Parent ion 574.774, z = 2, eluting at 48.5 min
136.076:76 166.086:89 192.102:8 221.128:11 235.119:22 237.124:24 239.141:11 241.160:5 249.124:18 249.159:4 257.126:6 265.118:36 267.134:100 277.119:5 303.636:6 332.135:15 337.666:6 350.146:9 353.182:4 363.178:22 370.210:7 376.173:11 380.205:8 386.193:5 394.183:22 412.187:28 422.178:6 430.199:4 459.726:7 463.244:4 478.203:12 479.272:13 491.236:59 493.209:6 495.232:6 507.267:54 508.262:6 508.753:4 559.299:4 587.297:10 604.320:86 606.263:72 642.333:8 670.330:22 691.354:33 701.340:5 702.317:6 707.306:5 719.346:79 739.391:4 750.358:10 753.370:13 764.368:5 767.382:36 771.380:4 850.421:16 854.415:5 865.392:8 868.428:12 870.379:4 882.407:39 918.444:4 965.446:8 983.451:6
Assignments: 166.086 [y1+], 267.134 [y2+], 430.199 [y3+], 350.146 [b3+], 478.203 [b4+], 606.263 [b5+], 303.636 [b5++], 719.346 [b6+], 882.407 [b7+], 983.451 [b8+], 249.124 [y2-H2O+], 412.187 [y3-H2O+], 918.444 [y7-H2O+], 459.726 [y7-H2O++], 332.135 [b3-H2O+], 701.340 [b6-H2O+], 702.317 [b6-NH3+], 865.392 [b7-NH3+], 965.446 [b8-H2O+], 691.354 [a6+], 854.415 [a7+], 235.119 [PH internal], 237.124 [YT-CO internal], 257.126 [QQ internal], 265.118 [YT internal], 363.178 [PHQ internal], 370.210 [QQI internal], 394.183 [HQQ internal], 491.236 [PHQQ internal], 507.267 [HQQI internal], 604.320 [PHQQI internal], 767.382 [PHQQIY internal], 136.076 [immonium Y]
Top candidate: DPHQQIYTF
Probability correct: 99%
Modified residues: none | Calculated mass: 1147.5298 Da | Intensity explained: 81% | Backbone bonds with an ion: 6 of 8 | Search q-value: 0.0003 | Source protein: F-box DNA helicase 1 (FBH1, Q8NFZ0) | Residues: 672-680 | Taxon: Homo sapiens | Order not fixed by the main ion series: D1-H3

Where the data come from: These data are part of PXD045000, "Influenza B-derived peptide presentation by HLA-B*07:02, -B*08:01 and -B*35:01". Source organism: Homo sapiens. Sample conditions: strain: C1R.B*35:01; material: B-lymphoblastoid cells; genotype: transfected with HLA-B*35:01; treatment: uninfected; extract: HLA class I peptides immunopurified with W6/32 antibody; fraction: pool 8. The peptides were measured without protease digestion. Mass spectrometer: Q Exactive.